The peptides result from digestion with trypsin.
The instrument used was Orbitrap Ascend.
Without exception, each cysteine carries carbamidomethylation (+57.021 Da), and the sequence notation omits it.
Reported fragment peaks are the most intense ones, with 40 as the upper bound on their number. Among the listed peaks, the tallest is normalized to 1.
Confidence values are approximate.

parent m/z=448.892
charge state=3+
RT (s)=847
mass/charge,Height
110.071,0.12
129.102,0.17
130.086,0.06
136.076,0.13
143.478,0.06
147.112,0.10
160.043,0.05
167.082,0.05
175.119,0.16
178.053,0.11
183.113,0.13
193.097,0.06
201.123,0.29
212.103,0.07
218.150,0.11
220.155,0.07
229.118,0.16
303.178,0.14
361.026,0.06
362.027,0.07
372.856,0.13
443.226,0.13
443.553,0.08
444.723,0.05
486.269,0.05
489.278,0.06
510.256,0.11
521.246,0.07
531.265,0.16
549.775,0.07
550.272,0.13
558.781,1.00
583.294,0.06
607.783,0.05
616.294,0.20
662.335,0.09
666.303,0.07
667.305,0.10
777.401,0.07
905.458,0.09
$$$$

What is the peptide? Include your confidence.
IDPNQQKW[Dioxidation]QR
Confidence: good, 90%

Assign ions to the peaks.
175.119 y_1, 201.123 a_2, 212.103 int PN, 229.118 b_2, 303.178 y_2, 372.856 y_8^3, 444.723 y_6-NH3^2, 510.256 y_7^2, 521.246 y_3, 558.781 y_8^2, 607.783 y_9-NH3^2, 616.294 y_9^2, 777.401 y_5, 905.458 y_6